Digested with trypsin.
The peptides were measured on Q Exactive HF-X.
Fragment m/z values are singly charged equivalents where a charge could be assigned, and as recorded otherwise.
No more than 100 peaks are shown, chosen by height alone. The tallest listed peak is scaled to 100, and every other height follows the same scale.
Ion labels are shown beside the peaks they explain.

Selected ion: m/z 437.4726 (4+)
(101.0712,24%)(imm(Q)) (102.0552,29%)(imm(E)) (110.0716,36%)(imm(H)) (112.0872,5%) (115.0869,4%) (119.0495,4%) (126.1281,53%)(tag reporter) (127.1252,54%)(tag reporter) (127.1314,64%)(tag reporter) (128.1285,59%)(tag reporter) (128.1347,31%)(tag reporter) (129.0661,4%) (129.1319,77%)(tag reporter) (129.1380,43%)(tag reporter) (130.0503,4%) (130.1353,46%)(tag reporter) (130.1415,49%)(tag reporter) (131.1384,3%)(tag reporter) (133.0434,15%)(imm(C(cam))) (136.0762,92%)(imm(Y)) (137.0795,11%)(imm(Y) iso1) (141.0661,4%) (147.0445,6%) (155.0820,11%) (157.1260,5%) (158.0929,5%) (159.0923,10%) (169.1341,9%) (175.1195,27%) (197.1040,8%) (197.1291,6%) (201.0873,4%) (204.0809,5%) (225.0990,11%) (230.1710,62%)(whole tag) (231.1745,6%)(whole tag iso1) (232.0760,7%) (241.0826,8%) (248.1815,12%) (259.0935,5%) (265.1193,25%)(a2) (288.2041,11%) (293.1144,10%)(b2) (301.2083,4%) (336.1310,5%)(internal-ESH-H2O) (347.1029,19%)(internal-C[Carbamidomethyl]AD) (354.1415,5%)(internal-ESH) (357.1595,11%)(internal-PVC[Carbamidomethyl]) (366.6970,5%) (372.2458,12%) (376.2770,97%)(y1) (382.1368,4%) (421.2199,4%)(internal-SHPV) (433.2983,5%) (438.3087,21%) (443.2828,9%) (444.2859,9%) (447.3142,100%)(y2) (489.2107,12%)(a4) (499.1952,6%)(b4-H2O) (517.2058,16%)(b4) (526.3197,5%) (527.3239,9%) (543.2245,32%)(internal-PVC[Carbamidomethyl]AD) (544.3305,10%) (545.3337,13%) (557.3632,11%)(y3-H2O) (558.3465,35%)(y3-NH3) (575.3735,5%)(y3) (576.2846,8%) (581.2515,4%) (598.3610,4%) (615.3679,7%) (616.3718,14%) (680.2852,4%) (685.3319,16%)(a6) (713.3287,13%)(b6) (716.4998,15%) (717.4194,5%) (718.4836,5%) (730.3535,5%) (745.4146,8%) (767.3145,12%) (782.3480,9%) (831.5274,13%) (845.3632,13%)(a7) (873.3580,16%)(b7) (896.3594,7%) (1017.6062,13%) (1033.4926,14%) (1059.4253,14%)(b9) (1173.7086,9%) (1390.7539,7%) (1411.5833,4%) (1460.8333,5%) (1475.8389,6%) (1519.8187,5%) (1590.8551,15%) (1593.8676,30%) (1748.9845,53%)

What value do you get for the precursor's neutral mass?
1745.861 Da, obtained as 4 × (m/z − 1.00728).

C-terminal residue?
Lysine (K).

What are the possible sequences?
YESHPVC[Carbamidomethyl]ADLQAK[TMT6plex], secure, 99%

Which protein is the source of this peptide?
MICOS complex subunit MIC19 (CHCHD3, Q9NX63), residues 177 to 189.

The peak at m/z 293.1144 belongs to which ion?
m/z 293.1144, ion b2, the first 2 residues (YE), charge 1+.